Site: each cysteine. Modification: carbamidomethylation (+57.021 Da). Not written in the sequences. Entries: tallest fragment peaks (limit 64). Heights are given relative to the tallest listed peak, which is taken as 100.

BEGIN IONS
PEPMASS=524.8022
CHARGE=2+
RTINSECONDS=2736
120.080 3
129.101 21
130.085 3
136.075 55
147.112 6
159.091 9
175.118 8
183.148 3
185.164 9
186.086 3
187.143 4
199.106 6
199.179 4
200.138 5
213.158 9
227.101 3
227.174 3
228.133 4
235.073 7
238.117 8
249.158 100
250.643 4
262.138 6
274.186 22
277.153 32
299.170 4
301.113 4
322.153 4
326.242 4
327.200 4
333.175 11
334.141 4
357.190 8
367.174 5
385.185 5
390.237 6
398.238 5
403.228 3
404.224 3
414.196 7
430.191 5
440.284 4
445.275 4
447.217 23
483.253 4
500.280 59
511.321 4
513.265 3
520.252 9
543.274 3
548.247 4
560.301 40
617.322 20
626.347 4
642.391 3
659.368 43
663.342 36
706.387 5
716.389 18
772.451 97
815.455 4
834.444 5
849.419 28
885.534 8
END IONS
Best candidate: YIIVLNADK
How sure: 0.99
Other candidates: none
Chemical formula: C49H81N11O14 | Error: -6.3 ppm | Explained intensity: 62% | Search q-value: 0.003 | Measured neutral mass: 1047.590 Da | Peptide ends: one end was not made by the enzyme | Order taken from the database: none
Labelled peaks: 129.101 (y1-H2O+) | 130.085 (y1-NH3+) | 136.075 (Imm-Y) | 147.112 (y1+) | 185.164 (int IV-CO) | 186.086 (int NA) | 199.179 (int II-CO) | 200.138 (int LN-CO) | 213.158 (int IV) | 227.174 (int II) | 228.133 (int LN) | 249.158 (a2+) | 262.138 (y2+) | 277.153 (b2+) | 299.170 (int LNA) | 301.113 (int NAD) | 326.242 (int IIV) | 327.200 (int VLN) | 333.175 (y3+) | 390.237 (b3+) | 398.238 (int VLNA) | 414.196 (int LNAD) | 430.191 (y4-NH3+) | 440.284 (int IVLN) | 447.217 (y4+) | 543.274 (y5-NH3+) | 560.301 (y5+) | 659.368 (y6+) | 772.451 (y7+) | 885.534 (y8+)

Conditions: Peptides were produced with trypsin as the protease. Precursors were fragmented using HCD; instrument: Orbitrap Fusion Lumos.